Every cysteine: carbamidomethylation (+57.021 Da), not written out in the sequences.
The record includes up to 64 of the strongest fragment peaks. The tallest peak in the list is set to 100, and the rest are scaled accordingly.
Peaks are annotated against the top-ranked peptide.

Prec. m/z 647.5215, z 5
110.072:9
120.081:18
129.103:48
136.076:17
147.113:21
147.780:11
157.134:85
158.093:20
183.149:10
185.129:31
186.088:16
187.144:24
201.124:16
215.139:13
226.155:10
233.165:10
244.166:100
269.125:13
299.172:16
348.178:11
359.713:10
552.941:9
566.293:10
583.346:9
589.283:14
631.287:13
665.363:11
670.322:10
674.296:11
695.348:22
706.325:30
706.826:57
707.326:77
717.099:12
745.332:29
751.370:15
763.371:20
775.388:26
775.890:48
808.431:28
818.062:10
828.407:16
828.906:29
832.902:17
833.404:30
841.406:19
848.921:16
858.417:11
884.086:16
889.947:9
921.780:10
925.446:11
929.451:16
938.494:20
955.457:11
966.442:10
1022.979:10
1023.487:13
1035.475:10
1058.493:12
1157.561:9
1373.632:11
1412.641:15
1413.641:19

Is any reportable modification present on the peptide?
Yes, namely oxidation on M27.

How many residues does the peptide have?
Peptide length = 29 residues.

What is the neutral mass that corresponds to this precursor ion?
It is 3232.571 Da, since (m/z − 1.00728) × 5 gives that value.

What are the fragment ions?
mz,ion
110.072,imm. H
129.103,y1-H2O
136.076,imm. Y
147.113,y1
157.134,a2
185.129,b2
299.172,b3
674.296,y5
745.332,y6
751.370,y13++
858.417,y7
884.086,y23+++
921.780,y24+++
929.451,y8
955.457,y25+++
1022.979,y18++
1023.487,y18++ iso1
1058.493,y9
1157.561,y10
1373.632,y12

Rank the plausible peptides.
ALNATIEAYNKNSDNIKTDVEALANHM(ox)EK
Conf.: 99%